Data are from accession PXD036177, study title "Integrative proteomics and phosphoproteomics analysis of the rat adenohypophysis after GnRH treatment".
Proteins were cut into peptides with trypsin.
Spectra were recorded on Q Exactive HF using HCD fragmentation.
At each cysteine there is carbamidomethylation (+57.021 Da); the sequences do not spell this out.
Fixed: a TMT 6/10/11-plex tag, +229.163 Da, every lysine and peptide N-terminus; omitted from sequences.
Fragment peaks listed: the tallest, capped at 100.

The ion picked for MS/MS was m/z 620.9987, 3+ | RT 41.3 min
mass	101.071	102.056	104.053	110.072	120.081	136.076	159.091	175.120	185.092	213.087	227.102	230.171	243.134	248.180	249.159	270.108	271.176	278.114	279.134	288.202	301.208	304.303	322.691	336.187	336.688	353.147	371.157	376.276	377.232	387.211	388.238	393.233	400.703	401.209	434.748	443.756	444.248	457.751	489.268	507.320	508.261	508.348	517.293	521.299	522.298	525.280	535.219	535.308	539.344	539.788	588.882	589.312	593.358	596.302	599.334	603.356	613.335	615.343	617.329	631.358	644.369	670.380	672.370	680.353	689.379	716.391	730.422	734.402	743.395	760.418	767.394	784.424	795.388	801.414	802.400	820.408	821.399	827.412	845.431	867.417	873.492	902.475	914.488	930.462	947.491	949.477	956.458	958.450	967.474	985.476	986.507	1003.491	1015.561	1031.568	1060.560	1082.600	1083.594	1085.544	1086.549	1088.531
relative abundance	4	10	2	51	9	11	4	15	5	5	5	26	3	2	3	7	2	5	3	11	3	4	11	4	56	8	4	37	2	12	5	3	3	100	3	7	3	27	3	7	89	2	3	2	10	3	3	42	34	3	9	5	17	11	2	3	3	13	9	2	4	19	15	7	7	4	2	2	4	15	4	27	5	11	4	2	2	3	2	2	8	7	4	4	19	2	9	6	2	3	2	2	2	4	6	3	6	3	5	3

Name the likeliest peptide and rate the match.
1. ASFHELYNMYK - 99%

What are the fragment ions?
376.276 [y1 +K] | 539.344 [y2 +Y] | 670.380 [y3 +M] | 784.424 [y4 +N] | 947.491 [y5 +Y] | 1060.560 [y6 +L] | 301.208 [b1 +A] | 388.238 [b2 +S] | 535.308 [b3 +F] | 672.370 [b4 +H] | 336.688 [b4++] | 801.414 [b5 +E] | 401.209 [b5++] | 914.488 [b6 +L] | 457.751 [b6++] | 596.302 [b8++ +YN] | 767.394 [y4-NH3] | 930.462 [y5-NH3] | 517.293 [b3-H2O] | 507.320 [a3] | 644.369 [a4] | 243.134 [internal EL] | 278.114 [internal YN] | 102.056 [imm(E)] | 104.053 [imm(M)] | 110.072 [imm(H)] | 120.081 [imm(F)] | 136.076 [imm(Y)] | 230.171 [cleaved tag]